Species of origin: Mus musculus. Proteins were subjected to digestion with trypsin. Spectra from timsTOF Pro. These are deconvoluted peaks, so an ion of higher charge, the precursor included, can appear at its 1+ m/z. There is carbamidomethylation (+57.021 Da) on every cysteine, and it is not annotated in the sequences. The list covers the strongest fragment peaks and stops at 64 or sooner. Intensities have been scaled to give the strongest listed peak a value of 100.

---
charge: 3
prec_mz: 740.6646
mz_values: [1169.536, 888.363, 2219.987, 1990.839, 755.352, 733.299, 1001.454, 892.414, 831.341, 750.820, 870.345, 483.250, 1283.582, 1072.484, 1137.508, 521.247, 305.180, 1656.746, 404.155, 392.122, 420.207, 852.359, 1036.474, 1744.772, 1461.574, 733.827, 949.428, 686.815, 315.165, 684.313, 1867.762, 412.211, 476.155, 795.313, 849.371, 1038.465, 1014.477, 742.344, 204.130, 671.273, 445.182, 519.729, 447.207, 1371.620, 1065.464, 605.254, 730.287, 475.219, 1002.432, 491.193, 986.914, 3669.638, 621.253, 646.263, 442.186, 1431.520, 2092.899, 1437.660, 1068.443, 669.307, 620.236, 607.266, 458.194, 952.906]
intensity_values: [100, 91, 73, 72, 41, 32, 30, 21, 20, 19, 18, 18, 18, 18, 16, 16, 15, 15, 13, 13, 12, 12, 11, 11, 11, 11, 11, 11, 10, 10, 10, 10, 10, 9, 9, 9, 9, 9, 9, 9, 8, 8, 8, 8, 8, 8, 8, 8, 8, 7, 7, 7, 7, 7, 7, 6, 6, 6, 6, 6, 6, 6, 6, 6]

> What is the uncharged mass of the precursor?
The neutral mass is 2218.972 Da, from (m/z − 1.00728) × 3.

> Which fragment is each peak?
y2 204.130; y3 305.180; y4 420.207; y5 521.247; y6 684.313; y7 755.352; y8 892.414; y9 949.428; y9^2 475.219; y10 1036.474; y11 1137.508; y13 1371.620; y14^2 750.820; y16 1656.746; y19 1990.839; b6 621.253; b8 849.371; y19-H2O^2 986.914; b10-H2O 1065.464; int. SCSG 392.122; int. CSGV 404.155

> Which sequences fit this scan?
* TKSCSGVEFSTSGHAYTDTGK: 0.99